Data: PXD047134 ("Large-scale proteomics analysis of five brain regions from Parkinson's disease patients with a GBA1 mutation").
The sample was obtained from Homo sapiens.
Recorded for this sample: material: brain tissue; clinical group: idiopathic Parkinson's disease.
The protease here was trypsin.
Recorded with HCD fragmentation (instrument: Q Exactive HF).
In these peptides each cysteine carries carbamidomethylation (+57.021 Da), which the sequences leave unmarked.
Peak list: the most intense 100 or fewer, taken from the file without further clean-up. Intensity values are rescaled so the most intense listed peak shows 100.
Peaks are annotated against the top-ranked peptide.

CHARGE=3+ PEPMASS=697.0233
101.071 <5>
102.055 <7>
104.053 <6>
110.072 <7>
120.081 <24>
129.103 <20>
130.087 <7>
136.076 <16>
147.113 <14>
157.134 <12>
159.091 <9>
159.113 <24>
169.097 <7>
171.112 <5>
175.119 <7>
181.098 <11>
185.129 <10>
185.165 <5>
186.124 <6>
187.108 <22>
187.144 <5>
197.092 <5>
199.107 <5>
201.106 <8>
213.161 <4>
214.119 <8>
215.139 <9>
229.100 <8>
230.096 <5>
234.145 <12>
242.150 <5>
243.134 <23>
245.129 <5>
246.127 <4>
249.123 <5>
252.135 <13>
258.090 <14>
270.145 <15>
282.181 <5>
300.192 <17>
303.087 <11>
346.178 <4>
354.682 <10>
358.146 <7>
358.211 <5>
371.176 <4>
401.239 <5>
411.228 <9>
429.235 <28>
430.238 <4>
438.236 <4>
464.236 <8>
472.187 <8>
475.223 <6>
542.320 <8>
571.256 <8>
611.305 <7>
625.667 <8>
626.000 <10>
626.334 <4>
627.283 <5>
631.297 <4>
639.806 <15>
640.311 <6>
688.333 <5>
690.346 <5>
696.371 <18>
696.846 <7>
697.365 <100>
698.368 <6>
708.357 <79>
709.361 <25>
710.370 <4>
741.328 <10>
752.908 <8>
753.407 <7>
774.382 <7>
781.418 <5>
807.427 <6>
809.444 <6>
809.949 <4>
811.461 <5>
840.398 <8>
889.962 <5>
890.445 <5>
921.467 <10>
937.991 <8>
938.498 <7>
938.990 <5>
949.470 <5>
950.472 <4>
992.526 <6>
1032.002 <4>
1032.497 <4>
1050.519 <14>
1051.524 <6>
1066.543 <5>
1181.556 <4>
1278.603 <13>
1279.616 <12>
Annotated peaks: 102.06 = imm(E), 104.05 = imm(M), 120.08 = imm(F), 129.10 = y1-H2O, 130.09 = y1-NH3, 147.11 = y1, 159.11 = a2, 169.10 = b2-H2O, 171.11 = internal-PT-CO, 181.10 = internal-PT-H2O, 185.17 = internal-VI-CO, 186.12 = internal-NV-CO, 187.11 = b2, 199.11 = internal-PT, 201.11 = internal-PM-CO, 213.16 = internal-VI, 214.12 = internal-NV, 215.14 = internal-IE-CO, 229.10 = internal-PM, 234.15 = y2, 243.13 = internal-IE, 245.13 = internal-PF, 249.12 = internal-FT, 252.14 = internal-PTA-H2O, 270.15 = internal-PTA, 282.18 = b3-H2O, 300.19 = b3, 346.18 = internal-PFT, 354.68 = y6++, 358.15 = internal-PME, 401.24 = a4, 411.23 = b4-H2O, 429.24 = b4, 430.24 = b4 isotope, 464.24 = y4, 472.19 = internal-PMEN, 475.22 = internal-PFTE, 542.32 = b5, 571.26 = internal-PMENV, 611.31 = y5, 627.28 = internal-PTAPME, 631.30 = y11-NH3++, 639.81 = y11++, 640.31 = y11++ isotope, 690.35 = y6-H2O, 708.36 = y6, 709.36 = y6 isotope, 710.37 = y6 2nd isotope, 774.38 = y14++, 807.43 = y7, 811.46 = b8, 921.47 = y8, 1050.52 = y9, 1051.52 = y9 isotope, 1181.56 = y10, 1278.60 = y11, 1279.62 = y11 isotope
Suggested sequence: SVIEIPTAPMENVPFTESK
ID confidence: 99%
Also possible: nothing close
Modified residues: none
Formula: C93H149N21O31S
Precursor error: +1.5 ppm
Organism: Homo sapiens